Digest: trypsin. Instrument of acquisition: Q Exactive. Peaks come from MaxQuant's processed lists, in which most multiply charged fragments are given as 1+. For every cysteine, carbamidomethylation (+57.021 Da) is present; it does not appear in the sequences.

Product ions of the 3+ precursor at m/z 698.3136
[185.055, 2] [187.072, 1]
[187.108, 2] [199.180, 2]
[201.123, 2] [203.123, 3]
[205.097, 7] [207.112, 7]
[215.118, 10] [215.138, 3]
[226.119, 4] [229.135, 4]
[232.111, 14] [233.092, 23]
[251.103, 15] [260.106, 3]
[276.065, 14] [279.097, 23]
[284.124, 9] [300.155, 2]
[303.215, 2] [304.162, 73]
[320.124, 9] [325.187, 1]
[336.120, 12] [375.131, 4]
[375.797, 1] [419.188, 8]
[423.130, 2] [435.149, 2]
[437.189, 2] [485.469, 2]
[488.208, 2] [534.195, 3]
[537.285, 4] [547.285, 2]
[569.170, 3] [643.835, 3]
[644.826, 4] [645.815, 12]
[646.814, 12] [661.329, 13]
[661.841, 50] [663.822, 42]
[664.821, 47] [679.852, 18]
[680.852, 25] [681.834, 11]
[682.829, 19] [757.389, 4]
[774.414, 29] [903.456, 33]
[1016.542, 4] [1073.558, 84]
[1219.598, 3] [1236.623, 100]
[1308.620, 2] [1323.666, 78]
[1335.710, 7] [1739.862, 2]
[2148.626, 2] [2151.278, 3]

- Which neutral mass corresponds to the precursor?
  2091.919 Da [(m/z − 1.00728) × 3].

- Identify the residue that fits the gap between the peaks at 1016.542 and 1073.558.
  The match is glycine (G): gap 57.016, residue mass 57.021.

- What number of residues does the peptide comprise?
  Number of residues: 17.

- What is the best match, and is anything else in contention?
  1. YDGFDCVYGLELNKDER (prob. 99%)

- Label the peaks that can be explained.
  y2 +ER: 304.162
y3 +D: 419.188
y4 +K: 547.285
y5 +N: 661.329
y6 +L: 774.414
y7 +E: 903.456
y8 +L: 1016.542
y9 +G: 1073.558
y9^2: 537.285
y10 +Y: 1236.623
b2 +YD: 279.097
b3 +G: 336.120
y6-17: 757.389
y10-17: 1219.598
a2: 251.103
int GF: 205.097
int CV-28: 232.111
int CV: 260.106
int DC: 276.065
int GLE: 300.155
int DGF: 320.124
int DGFD: 435.149

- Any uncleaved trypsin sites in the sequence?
  The sequence shows 1: after K14.

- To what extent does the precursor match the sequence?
  The error is -0.9 ppm relative to the theoretical m/z of 698.3142.